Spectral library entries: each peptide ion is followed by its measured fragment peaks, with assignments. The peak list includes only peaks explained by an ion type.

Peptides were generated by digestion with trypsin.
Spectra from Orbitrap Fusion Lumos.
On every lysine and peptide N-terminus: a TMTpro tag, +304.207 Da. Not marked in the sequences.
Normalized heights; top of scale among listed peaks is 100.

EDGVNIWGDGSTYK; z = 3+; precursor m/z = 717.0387
peak 159.091 40 (W immonium)
peak 305.214 5 (cleaved tag)
peak 359.135 4 (int WGD)
peak 434.258 7 (b1)
peak 451.320 51 (y1)
peak 549.281 11 (b2)
peak 606.305 29 (b3)
peak 614.383 40 (y2)
peak 677.380 7 (a4)
peak 705.373 28 (b4)
peak 715.430 24 (y3)
peak 791.418 5 (a5)
peak 801.399 2 (b5-18)
peak 802.463 7 (y4)
peak 819.416 100 (b5)
peak 859.480 11 (y5)
peak 904.503 11 (a6)
peak 932.499 49 (b6)
peak 974.509 5 (y6)
peak 1013.524 4 (y7-18)
peak 1031.534 15 (y7)
peak 1090.583 3 (a7)
peak 1118.582 4 (b7)
peak 1217.612 4 (y8)
Confidence: very high, 99%

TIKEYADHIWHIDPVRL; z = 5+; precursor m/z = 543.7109
peak 110.071 33 (H immonium)
peak 136.075 26 (Y immonium)
peak 305.213 21 (cleaved tag)
peak 406.261 40 (b1)
peak 476.326 64 (b3(2+))
peak 484.323 100 (y4)
peak 522.962 40 (b8(3+))
peak 540.849 59 (b4(2+))
peak 599.351 25 (y5)
peak 622.381 17 (b5(2+))
peak 712.434 25 (y6)
peak 715.411 43 (b7(2+))
peak 783.939 31 (b8(2+))
peak 849.490 16 (y7)
Confidence: very high, 99%

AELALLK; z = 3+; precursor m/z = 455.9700
peak 199.180 5 (int LL-28)
peak 227.175 1 (int LL)
peak 282.705 3 (y2(2+))
peak 305.214 6 (cleaved tag)
peak 348.256 2 (a1)
peak 376.252 11 (b1)
peak 451.320 100 (y1)
peak 477.300 4 (a2)
peak 505.294 54 (b2)
peak 564.404 51 (y2)
peak 590.384 7 (a3)
peak 618.378 73 (b3)
peak 661.420 6 (a4)
peak 677.488 10 (y3)
peak 689.415 97 (b4)
peak 748.525 2 (y4)
peak 774.499 3 (a5)
peak 802.499 18 (b5)
Confidence: very high, 98%